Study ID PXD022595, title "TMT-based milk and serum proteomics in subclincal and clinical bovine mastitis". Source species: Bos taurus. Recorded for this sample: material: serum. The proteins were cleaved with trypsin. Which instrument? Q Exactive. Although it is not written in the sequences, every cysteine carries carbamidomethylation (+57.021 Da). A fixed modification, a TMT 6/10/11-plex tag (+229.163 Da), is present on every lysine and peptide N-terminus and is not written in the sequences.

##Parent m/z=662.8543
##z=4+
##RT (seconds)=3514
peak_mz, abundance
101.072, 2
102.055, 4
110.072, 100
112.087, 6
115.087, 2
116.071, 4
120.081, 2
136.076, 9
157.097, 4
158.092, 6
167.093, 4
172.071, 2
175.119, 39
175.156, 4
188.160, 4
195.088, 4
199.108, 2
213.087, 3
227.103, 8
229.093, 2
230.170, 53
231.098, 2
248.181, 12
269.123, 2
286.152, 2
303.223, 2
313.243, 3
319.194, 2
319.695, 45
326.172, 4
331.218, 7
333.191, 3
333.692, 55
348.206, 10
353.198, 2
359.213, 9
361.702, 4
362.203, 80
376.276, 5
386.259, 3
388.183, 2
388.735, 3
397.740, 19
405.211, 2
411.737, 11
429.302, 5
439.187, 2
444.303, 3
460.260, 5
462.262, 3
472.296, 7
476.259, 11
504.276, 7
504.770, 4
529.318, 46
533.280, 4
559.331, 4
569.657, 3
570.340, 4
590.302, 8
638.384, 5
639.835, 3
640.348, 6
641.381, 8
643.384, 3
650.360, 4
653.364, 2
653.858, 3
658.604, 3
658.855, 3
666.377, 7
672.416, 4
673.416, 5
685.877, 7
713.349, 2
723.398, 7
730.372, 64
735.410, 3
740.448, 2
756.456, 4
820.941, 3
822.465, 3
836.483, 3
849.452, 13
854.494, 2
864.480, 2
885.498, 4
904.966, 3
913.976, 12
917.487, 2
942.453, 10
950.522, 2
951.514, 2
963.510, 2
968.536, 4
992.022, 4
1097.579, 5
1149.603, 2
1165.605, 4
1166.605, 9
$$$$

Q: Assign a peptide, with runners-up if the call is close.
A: ELGHGVEGGNVAKPDPEVTER
ID confidence: 0.99
Also possible: none found

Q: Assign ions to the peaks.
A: 175.119 -> y(1), 405.211 -> y(3), 504.276 -> y(4), 730.372 -> y(6), 942.453 -> y(8), 650.360 -> y(9)++, 685.877 -> y(10)++, 735.410 -> y(11)++, 820.941 -> y(13)++, 849.452 -> y(14)++, 913.976 -> y(15)++, 963.510 -> y(16)++, 992.022 -> y(17)++, 359.213 -> b(1), 472.296 -> b(2), 529.318 -> b(3), 666.377 -> b(4), 333.692 -> b(4)++, 723.398 -> b(5), 362.203 -> b(5)++, 822.465 -> b(6), 411.737 -> b(6)++, 951.514 -> b(7), 476.259 -> b(7)++, 504.770 -> b(8)++, 533.280 -> b(9)++, 590.302 -> b(10)++, 639.835 -> b(11)++, 569.657 -> b(13)+++, 640.348 -> b(15)+++, 158.092 -> y(1)-NH3, 286.152 -> y(2)-H2O, 388.183 -> y(3)-NH3, 713.349 -> y(6)-NH3, 904.966 -> y(15)-H2O++, 353.198 -> b(5)-H2O++, 331.218 -> a(1), 444.303 -> a(2), 638.384 -> a(4), 658.604 -> parent-NH3++++, 157.097 -> int GV, 167.093 -> int GH-CO, 172.071 -> int GN, 195.088 -> int GH, 199.108 -> int PE-CO, 213.087 -> int PD, 227.103 -> int PE, 229.093 -> int GGN, 231.098 -> int TE, 326.172 -> int PEV, 429.302 -> int AK, 641.381 -> int AKPD, 102.055 -> imm E, 110.072 -> imm H, 112.087 -> imm R-NH3, 230.170 -> tag ion, 658.855 -> parent-NH3++++ 13C

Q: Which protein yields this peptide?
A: Hemopexin (HPX, Q3SZV7), residues 31 to 51.

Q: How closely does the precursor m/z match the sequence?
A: The m/z calculates to 662.8566, so the error is -3.4 ppm.

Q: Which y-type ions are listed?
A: y1, y3, y4, y6, y8, y9, y10, y11, y13, y14, y15, y16 and y17.